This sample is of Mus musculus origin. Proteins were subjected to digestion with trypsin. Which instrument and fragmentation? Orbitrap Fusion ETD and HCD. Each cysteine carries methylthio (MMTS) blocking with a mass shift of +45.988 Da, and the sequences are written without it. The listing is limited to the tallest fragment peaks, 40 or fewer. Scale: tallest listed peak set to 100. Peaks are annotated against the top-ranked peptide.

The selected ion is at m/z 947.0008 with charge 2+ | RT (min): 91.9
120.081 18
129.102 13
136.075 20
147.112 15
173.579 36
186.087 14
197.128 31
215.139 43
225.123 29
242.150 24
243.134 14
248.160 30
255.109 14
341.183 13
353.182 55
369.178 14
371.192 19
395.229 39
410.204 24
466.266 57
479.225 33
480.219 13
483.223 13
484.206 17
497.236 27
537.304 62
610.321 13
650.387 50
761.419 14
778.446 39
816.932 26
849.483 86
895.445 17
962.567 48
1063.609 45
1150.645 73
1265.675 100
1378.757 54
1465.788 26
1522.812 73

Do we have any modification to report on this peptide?
No, nothing to report.

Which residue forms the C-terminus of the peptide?
Lysine (K)

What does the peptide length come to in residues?
18 residues in total.

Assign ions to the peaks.
147.112: y1, 248.160: y2, 395.229: y3, 466.266: y4, 537.304: y5, 650.387: y6, 778.446: y7, 849.483: y8, 962.567: y9, 1063.609: y10, 1150.645: y11, 1265.675: y12, 1378.757: y13, 1465.788: y14, 1522.812: y15, 243.134: b2, 371.192: b3, 129.102: y1-H2O, 761.419: y7-NH3, 816.932: y16-H2O²⁺, 225.123: b2-H2O, 353.182: b3-H2O, 410.204: b4-H2O, 497.236: b5-H2O, 610.321: b6-H2O, 215.139: a2, 186.087: int(QG), 242.150: int(LQ), 120.081: immonium F

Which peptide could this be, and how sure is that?
#1 ELQGSLDSTLAQLAAFTK (prob. 99%)

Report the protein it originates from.
Golgb1 protein (Golgb1, B2RWW2), residues 2163 to 2180.

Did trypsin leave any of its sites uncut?
None.